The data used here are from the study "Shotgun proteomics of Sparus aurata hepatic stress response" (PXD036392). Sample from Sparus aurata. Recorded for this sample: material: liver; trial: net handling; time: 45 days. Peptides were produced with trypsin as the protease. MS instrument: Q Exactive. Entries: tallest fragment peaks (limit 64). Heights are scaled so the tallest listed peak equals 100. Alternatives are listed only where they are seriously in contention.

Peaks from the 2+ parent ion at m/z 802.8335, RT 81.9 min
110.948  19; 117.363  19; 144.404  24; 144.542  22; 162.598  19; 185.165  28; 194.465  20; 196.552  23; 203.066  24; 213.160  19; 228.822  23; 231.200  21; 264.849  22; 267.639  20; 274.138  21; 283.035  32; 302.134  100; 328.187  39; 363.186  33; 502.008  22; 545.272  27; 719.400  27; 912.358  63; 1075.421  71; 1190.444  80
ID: SDVLDYGDDDFESK
Estimated confidence: 0.90
Formula: C68H97N15O30
Theoretical neutral mass: 1603.6526 Da
Mass error: -0.1 ppm
Explained intensity: 58%
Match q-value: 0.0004
From protein: Protein disulfide-isomerase (PDIA3, A0A671XUZ4)
Residues: 21-34
Species: Sparus aurata
Neutral mass: 1603.652 Da
Termini: one end was not made by the enzyme
Stretches of unproven order: S1-D2, G7-F11, E12-K14
Fragment ions: 363.186 y3; 912.358 y8; 1075.421 y9; 1190.444 y10; 203.066 b2; 302.134 b3; 274.138 a3; 185.165 int. VL-CO; 213.160 int. VL; 328.187 int. DVL